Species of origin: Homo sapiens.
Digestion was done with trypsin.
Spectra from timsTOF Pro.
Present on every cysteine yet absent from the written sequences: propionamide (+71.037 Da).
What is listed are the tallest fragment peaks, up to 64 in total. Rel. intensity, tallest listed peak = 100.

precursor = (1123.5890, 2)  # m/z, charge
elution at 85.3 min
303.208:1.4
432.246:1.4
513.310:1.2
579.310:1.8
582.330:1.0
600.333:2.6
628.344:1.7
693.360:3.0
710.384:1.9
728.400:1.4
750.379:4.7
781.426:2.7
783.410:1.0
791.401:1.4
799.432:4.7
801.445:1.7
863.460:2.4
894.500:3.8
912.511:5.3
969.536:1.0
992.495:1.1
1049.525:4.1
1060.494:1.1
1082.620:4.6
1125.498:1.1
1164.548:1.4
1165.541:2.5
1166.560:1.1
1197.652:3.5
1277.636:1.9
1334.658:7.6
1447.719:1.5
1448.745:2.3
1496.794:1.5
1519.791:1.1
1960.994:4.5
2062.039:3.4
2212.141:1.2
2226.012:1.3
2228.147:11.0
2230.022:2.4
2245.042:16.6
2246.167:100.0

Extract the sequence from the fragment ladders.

The precursor at m/z 1123.5890, charge 2+, has a neutral mass of 2245.163 Da.

y series, read from the C-terminus, beginning at water plus a proton (19.018):
y ion 303.208: +284.190 = a gap that could be K + R
y ion 432.246: +129.038 = E
y ion 579.310: +147.064 = F
y ion 693.360: +114.050 = N
y ion 750.379: +57.019 = G
y ion 863.460: +113.081 = L/I
y ion 992.495: +129.035 = E
y ion 1049.525: +57.030 = G
y ion 1164.548: +115.023 = D
y ion 1277.636: +113.088 = L/I
y ion 1334.658: +57.022 = G
y ion 1960.994: +626.336 = residues left unassigned
y ion 2062.039: +101.045 = T
From the final y ion to the whole peptide (MH+): 184.13 = a gap that could be A + L/I

b ladder (N-terminus first), start = proton (1.007):
b ion 513.310: +512.303 = residues left unassigned
b ion 600.333: +87.023 = S
b ion 728.400: +128.067 = Q
b ion 799.432: +71.032 = A
b ion 912.511: +113.079 = L/I
b ion 969.536: +57.025 = G
b ion 1082.620: +113.084 = L/I
b ion 1197.652: +115.032 = D
b ion 1496.794: +299.142 = residues left unassigned

Across the two ladders, b 513.310 to the complement of y 1960.994: 227.13 = a gap that could be A + R, or L/I + N, or Q + V

That gives (184.13 Da)T(227.13 Da)SQALGLDGELGNFE(284.190 Da); these steps do not settle the rest. L stands for leucine or isoleucine, which have the same mass.

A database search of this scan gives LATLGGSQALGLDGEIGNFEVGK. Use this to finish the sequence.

LA accounts for the 184.13 gap (calc. 184.121).
LGG accounts for the 227.13 gap (calc. 227.127).
VGK accounts for the 284.190 gap (calc. 284.185).
Whole peptide: calculated 2245.159 Da, measured 2245.163.

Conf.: very strong, 99%
What each peak is:
y3: 303.208
y4: 432.246
b6: 513.310
y5: 579.310
b7-H2O: 582.330
b7: 600.333
y6: 693.360
b8-H2O: 710.384
b8: 728.400
y7: 750.379
b9-H2O: 781.426
b9: 799.432
y8: 863.460
b10-H2O: 894.500
b10: 912.511
b11: 969.536
y9: 992.495
y10: 1049.525
b12: 1082.620
y11: 1164.548
b13: 1197.652
y12: 1277.636
y13: 1334.658
b16: 1496.794
y20: 1960.994
y21: 2062.039
prec: 2246.167